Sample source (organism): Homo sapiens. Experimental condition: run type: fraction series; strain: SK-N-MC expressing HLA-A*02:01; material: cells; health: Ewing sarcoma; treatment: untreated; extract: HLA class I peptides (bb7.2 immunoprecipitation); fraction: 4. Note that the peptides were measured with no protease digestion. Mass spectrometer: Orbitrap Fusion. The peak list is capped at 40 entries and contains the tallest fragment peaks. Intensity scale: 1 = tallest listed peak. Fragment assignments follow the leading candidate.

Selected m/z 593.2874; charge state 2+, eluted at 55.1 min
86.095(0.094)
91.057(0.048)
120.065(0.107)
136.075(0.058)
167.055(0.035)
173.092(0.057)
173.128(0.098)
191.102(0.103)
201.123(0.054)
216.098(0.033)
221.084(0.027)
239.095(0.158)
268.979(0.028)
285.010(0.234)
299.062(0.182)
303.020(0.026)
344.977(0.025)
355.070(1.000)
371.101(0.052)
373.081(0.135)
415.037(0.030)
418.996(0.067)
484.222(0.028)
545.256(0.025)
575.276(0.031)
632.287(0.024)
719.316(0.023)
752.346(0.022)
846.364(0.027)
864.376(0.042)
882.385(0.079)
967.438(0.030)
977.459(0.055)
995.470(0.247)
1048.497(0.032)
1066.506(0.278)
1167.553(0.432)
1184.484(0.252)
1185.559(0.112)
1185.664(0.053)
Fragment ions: 120.07 = y1 +T; 191.10 = y2 +A; 201.12 = b2 +SL; 545.26 = b5 +SQE; 632.29 = b6 +S; 719.32 = b7 +S; 882.39 = b8 +Y; 995.47 = b9 +I; 1066.51 = b10 +A; 173.09 = y2-H2O; 752.35 = y7-H2O; 967.44 = y9-H2O; 864.38 = b8-H2O; 977.46 = b9-H2O; 1048.50 = b10-H2O; 173.13 = a2; 1185.56 = precursor; 86.10 = L/I immonium; 136.08 = Y immonium
Sequence: SLSQESSYIAT, very high, 99%
Modified residues: none
Formula: C50H80N12O21
Calculated monoisotopic mass: 1184.5561 Da
Bonds covered: 7 of 10
Organism: Homo sapiens
Observed mass: 1184.560 Da
Stretches of unproven order: S1-L2, S3-E5